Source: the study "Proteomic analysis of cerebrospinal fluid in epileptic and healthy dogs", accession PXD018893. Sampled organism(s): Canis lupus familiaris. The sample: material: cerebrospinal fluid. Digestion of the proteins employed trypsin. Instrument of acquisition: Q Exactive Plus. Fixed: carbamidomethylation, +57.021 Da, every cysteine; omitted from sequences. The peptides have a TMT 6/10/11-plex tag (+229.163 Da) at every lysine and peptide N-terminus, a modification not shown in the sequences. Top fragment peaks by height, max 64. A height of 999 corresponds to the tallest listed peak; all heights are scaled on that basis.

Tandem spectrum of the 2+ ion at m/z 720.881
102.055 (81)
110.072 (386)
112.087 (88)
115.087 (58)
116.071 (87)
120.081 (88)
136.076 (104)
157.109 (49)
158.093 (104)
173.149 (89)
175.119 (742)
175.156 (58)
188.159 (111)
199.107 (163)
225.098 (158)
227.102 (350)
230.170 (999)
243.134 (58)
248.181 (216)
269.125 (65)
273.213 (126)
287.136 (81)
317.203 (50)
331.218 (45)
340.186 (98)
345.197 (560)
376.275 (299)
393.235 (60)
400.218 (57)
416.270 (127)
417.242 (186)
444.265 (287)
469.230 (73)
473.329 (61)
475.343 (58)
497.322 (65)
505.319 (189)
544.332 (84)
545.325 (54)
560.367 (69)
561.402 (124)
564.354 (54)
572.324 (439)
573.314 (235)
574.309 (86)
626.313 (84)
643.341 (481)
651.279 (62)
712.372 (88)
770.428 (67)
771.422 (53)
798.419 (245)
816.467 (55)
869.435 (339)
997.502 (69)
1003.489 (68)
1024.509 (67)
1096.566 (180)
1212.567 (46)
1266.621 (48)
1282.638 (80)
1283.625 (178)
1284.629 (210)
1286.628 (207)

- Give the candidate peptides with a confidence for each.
  DVQPEPELER
Est. probability: 99%

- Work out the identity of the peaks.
  102.055 = imm E, 112.087 = imm R-NH3, 157.109 = y1-H2O, 158.093 = y1-NH3, 175.119 = y1, 199.107 = internal PE-CO, 227.102 = internal PE, 230.170 = whole tag, 243.134 = internal EL, 287.136 = y2-NH3, 317.203 = a1, 340.186 = internal PEL, 345.197 = b1, 400.218 = y3-NH3, 416.270 = a2, 417.242 = y3, 444.265 = b2, 469.230 = internal EPEL, 544.332 = a3, 572.324 = b3, 626.313 = y5-NH3, 643.341 = y5, 712.372 = p-NH3^2, 770.428 = a5, 798.419 = b5, 869.435 = y7, 997.502 = y8, 1024.509 = b7, 1096.566 = y9

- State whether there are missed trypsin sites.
  Zero.

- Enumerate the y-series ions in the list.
  y1, y3, y5, y7, y8 and y9.